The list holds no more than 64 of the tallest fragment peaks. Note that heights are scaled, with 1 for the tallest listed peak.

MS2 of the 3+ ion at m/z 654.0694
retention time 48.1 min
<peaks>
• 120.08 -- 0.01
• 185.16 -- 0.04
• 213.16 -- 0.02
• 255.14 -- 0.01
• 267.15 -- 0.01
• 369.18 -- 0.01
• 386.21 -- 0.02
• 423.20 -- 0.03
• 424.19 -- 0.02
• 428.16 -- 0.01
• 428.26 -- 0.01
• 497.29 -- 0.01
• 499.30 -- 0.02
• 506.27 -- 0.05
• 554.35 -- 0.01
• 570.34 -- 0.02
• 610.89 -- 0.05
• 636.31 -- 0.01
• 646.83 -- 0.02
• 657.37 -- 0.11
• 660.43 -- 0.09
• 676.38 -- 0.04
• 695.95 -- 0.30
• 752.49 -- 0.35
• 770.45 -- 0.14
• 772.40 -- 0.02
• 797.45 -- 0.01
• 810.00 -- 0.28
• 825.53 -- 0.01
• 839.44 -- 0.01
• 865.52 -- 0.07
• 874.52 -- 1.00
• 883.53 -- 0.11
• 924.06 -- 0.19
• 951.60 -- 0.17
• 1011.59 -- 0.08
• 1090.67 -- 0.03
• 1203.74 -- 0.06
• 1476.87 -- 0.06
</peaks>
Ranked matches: {"LVEDIAVLRPTVLIGVPR": "almost certain, 99%"}
Modifications: none
Formula: C90H158N24O24
Calculated mass: 1959.1881 Da
Precursor error: -0.9 ppm
Intensity explained: 75%
Protein match: Long-chain-fatty-acid--CoA ligase (PPAR00522_LOCUS1212, A0A7S0UJY6)
Position in protein: 307-324
Measured neutral mass: 1959.186 Da
Peak assignments:
428.26	y4
951.60	y9
554.35	y10^2
610.89	y11^2
660.43	y12^2
695.95	y13^2
752.49	y14^2
810.00	y15^2
874.52	y16^2
924.06	y17^2
213.16	b2
255.14	y2-NH3
1090.67	y10-NH3
865.52	y16-H2O^2
185.16	a2

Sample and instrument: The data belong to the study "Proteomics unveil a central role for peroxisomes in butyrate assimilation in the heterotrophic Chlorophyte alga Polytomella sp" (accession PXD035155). The sample originates from Polytomella sp. SAG 198.80. The sample: strain: SAG 198.80; material: cells; medium: HBP medium with butyrate (1 gC/L); time: exponential growth phase. Digestion was done with trypsin. MS instrument: Q Exactive HF.